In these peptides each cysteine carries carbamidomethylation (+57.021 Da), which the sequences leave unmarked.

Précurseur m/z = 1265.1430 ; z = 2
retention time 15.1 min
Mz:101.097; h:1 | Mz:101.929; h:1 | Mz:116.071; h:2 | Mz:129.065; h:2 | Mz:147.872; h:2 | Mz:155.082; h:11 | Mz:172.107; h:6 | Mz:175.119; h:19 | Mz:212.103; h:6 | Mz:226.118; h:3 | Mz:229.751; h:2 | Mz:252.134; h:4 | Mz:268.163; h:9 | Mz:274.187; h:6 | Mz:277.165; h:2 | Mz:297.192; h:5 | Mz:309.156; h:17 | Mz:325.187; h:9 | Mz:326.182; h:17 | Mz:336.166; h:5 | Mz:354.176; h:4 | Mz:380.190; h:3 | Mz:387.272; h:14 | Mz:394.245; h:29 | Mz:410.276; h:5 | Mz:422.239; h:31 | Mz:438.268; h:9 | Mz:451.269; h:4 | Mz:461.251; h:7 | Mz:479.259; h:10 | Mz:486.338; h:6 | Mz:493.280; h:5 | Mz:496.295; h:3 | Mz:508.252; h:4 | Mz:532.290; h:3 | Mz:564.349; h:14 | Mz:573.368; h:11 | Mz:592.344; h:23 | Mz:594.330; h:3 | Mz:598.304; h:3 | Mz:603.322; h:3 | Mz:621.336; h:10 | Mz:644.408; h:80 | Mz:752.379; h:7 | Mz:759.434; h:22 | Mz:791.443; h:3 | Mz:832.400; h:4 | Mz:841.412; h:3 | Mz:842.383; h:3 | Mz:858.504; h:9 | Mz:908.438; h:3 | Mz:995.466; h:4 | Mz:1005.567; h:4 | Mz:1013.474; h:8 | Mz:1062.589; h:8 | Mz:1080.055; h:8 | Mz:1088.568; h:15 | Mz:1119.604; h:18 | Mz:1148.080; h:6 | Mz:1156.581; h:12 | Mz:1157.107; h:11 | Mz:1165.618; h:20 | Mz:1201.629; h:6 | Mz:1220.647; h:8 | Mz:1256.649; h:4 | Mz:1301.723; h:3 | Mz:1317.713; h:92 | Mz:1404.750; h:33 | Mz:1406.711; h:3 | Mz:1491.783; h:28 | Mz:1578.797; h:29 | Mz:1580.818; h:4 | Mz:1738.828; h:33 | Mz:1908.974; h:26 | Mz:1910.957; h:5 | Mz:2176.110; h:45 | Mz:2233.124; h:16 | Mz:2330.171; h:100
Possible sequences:
1. AGAPGPGLGLCSSSPTGGFVDASVLVR - 99%
Calculated mass: 2528.2693 Da
Mass error: +0.8 ppm
Share of listed intensity explained: 80%
Stretches of unproven order: A1-G2, P6-G7, G9-L10
Annotation: 2330.171 [y24+], 1317.713 [y13+], 644.408 [y6+], 2176.110 [y22+], 1738.828 [y17+], 1404.750 [y14+], 422.239 [internal PGPGL], 1578.797 [y16+], 1491.783 [y15+], 1908.974 [y19+], 759.434 [y7+], 175.119 [y1+], 1119.604 [y11+], 326.182 [a5+], 309.156 [internal PGPG], 2233.124 [y23+], 1088.568 [y22++], 387.272 [y3+], 1156.581 [y24-H2O++], 155.082 [internal PG], 573.368 [y5+], 621.336 [b8+], 479.259 [internal PGPGLG], 438.268 [internal PGLGL], 268.163 [internal PGL], 325.187 [internal GPGL], 858.504 [y8+], 1220.647 [y12+], 1080.055 [y22-NH3++], 1062.589 [y10+], 172.107 [a3+], 486.338 [y4+], 274.187 [y2+], 212.103 [internal GPG], 336.166 [b5-H2O+], 508.252 [b7+], 1005.567 [y9+], 354.176 [b5+], 1256.649 [prec-NH3++], 252.134 [internal PGP], 791.443 [b10+], 226.118 [internal GAP], 603.322 [b8-H2O+], 598.304 [internal PGLGLC], 129.065 [b2+]

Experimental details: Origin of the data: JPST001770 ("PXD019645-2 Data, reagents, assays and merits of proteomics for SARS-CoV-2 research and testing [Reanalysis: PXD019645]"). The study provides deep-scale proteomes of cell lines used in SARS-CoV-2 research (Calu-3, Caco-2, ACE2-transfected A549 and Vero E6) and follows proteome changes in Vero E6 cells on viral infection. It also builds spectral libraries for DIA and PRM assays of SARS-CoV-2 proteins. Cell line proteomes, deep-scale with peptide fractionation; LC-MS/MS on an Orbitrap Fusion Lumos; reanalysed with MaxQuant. Protein cleavage by trypsin. The measurements were made on Orbitrap Fusion Lumos.